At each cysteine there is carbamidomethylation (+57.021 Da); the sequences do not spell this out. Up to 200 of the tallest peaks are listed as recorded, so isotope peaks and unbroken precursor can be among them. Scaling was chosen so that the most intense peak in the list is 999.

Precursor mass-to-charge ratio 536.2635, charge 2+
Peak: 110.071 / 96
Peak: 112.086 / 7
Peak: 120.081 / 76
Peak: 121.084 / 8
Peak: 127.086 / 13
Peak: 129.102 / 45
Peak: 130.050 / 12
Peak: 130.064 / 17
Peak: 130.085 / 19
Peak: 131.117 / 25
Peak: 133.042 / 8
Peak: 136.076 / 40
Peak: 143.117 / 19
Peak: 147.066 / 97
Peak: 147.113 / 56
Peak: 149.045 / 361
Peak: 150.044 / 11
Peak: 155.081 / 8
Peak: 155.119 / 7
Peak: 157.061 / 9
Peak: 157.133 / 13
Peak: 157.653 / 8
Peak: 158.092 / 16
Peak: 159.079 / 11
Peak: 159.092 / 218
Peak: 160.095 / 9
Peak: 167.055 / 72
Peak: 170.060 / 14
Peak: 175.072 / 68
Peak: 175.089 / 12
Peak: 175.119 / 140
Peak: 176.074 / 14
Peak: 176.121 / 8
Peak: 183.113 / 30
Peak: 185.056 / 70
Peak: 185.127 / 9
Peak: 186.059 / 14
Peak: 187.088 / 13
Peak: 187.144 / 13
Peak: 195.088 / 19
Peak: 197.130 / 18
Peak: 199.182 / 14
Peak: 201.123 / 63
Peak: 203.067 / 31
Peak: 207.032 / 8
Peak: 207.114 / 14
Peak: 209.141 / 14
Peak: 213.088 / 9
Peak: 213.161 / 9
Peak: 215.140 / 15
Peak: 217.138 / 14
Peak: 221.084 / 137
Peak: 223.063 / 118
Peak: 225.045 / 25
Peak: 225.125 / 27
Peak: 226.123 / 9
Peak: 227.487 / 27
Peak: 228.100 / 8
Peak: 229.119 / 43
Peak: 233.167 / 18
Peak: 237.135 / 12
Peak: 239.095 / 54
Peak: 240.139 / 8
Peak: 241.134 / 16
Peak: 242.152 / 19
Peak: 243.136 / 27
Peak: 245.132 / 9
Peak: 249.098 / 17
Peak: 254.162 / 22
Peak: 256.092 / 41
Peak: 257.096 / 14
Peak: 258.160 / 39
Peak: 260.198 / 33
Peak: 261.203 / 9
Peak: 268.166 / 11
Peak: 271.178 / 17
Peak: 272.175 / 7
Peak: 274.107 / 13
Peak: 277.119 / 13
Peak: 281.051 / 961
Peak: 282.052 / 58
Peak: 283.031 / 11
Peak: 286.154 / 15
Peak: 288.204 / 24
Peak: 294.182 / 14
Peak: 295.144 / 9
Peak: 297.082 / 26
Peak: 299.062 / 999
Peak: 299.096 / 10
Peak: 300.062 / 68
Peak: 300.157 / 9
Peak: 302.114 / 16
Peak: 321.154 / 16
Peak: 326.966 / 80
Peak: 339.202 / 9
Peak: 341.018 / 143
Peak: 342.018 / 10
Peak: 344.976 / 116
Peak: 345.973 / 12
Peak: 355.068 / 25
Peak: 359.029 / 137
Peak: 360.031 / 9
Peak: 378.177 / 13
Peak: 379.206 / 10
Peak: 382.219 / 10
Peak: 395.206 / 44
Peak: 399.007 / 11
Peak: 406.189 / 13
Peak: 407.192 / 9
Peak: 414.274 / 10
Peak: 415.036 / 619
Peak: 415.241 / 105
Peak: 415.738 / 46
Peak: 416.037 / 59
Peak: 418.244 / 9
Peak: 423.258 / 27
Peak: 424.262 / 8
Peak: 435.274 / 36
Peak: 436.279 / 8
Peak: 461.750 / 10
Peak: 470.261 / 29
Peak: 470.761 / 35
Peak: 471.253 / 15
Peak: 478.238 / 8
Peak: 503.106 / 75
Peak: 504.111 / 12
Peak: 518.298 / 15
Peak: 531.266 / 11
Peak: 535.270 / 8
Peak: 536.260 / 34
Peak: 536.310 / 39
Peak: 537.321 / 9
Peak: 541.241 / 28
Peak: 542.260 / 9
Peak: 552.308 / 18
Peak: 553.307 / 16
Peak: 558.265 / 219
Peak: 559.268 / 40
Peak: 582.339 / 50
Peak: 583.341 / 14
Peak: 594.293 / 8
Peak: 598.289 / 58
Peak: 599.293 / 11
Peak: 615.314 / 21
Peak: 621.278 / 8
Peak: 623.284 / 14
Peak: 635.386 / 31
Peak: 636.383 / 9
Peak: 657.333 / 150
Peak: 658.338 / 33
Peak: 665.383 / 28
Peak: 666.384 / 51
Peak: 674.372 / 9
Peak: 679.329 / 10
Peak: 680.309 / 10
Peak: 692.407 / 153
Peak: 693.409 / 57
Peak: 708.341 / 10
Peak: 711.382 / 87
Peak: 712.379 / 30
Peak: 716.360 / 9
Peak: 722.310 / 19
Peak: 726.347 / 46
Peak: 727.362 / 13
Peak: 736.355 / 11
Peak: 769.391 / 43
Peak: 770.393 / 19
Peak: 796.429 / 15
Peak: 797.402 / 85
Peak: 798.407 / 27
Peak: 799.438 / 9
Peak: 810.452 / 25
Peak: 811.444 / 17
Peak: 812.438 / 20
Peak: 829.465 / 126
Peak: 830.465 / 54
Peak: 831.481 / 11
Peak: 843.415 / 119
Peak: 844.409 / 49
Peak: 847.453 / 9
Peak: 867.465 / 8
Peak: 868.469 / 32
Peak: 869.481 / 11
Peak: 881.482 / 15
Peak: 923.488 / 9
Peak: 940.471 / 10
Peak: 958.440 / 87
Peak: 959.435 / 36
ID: LDWVYGYR
Estimated confidence: near certain
Other contenders: -
PTMs: none
Precursor mass error: -5.7 ppm
Explained intensity: 15%
Cleavages seen: 6 of 7
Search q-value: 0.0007
Precursor neutral mass: 1070.512 Da
Order not fixed by the main ion series: G6-Y7
Marked peaks: 558.265: y4, 159.092: immonium W, 657.333: y5, 175.119: y1, 843.415: y6, 958.440: y7, 201.123: a2, 395.206: y3, 229.119: b2, 559.268: y4 13C, 136.076: immonium Y, 959.435: y7 13C, 658.338: y5 13C, 541.241: y4-NH3, 158.092: y1-NH3, 321.154: y2-NH3, 378.177: y3-NH3, 160.095: immonium W 13C, 176.121: y1 13C, 112.086: immonium R-NH3
Another precursor seems to contribute: DSAMLEYLK [z=2] - 147.113: y1, 203.067: b2, 260.198: y2, 423.258: y3, 665.383: y5, 796.429: y6, 867.465: y7

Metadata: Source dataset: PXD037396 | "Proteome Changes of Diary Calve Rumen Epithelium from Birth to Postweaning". Taxon: Bos taurus. Sample details: strain: Holstein; material: rumen epithelium. The digest was prepared with trypsin. Precursors were fragmented using HCD; instrument: Q Exactive HF.